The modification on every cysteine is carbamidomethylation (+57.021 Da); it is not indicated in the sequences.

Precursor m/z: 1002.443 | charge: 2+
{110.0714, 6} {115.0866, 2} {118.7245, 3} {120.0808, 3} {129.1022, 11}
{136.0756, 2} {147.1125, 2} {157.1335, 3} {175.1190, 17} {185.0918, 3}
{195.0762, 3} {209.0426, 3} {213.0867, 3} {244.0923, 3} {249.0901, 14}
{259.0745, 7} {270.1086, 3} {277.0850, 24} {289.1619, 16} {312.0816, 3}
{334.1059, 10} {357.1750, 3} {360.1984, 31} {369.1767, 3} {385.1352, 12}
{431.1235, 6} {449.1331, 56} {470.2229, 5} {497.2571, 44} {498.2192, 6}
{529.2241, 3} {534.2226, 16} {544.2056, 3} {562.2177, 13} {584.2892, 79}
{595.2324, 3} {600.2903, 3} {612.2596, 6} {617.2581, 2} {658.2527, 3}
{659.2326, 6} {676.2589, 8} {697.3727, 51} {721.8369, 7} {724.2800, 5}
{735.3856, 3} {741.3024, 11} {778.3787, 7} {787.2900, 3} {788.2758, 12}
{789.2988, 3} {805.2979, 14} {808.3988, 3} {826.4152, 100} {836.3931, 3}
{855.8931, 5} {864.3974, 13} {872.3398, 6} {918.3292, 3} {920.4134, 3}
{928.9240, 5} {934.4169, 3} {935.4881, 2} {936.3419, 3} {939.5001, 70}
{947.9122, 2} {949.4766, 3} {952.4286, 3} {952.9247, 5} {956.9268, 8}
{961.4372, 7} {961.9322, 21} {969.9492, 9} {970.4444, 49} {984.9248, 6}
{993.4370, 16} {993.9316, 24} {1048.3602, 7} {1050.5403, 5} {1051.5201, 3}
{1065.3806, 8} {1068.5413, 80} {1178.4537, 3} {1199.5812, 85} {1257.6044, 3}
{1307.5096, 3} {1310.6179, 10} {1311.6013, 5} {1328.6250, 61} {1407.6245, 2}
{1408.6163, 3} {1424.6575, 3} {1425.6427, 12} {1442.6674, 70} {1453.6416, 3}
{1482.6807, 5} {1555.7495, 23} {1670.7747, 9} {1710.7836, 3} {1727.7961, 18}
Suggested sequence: M[Oxidation]EGDLNEMEIQ[Deamidated]LSHANR 0.99
Intensity explained: 89%
Measured neutral mass: 2002.871 Da
Fragment matches: imm(H) 110.0714, y1 175.1190, b2-CH4SO 213.0867, internal NE 244.0923, a2 249.0901, b2-H2O 259.0745, b3-CH4SO 270.1086, b2 277.0850, y2 289.1619, b3 334.1059, internal LNE 357.1750, y3 360.1984, b4-CH4SO 385.1352, b4-H2O 431.1235, b4 449.1331, y4 497.2571, b5-CH4SO 498.2192, a5 534.2226, b5-H2O 544.2056, b5 562.2177, y5 584.2892, y10^2 600.2903, b6-CH4SO 612.2596, b6-H2O 658.2527, b6-NH3 659.2326, b6 676.2589, y6 697.3727, y12^2 721.8369, b7-CH4SO 741.3024, y13^2 778.3787, b7-H2O 787.2900, b7-NH3 788.2758, b7 805.2979, y7-H2O 808.3988, y7 826.4152, y15-NH3^2 855.8931, y15^2 864.3974, b8-CH4SO 872.3398, b8-H2O 918.3292, y16-NH3^2 920.4134, y16^2 928.9240, b8 936.3419, y8 939.5001, parent-CH4SO^2 970.4444, parent-H2O^2 993.4370, parent-NH3^2 993.9316, b9-NH3 1048.3602, y9-H2O 1050.5403, y9-NH3 1051.5201, b9 1065.3806, y9 1068.5413, y10 1199.5812, b11 1307.5096, y11-H2O 1310.6179, y11-NH3 1311.6013, y11 1328.6250, y12-H2O 1424.6575, y12-NH3 1425.6427, y12 1442.6674, y13 1555.7495, y14 1670.7747, y15-NH3 1710.7836, y15 1727.7961

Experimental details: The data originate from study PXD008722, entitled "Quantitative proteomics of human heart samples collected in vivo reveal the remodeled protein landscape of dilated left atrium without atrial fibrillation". The analysed material came from Homo sapiens. Sample conditions: material: right atrium biopsy; clinical group: mitral valve regurgitation; fraction: 6. Digestion of the proteins employed trypsin. Spectra from Q Exactive, fragmentation method HCD.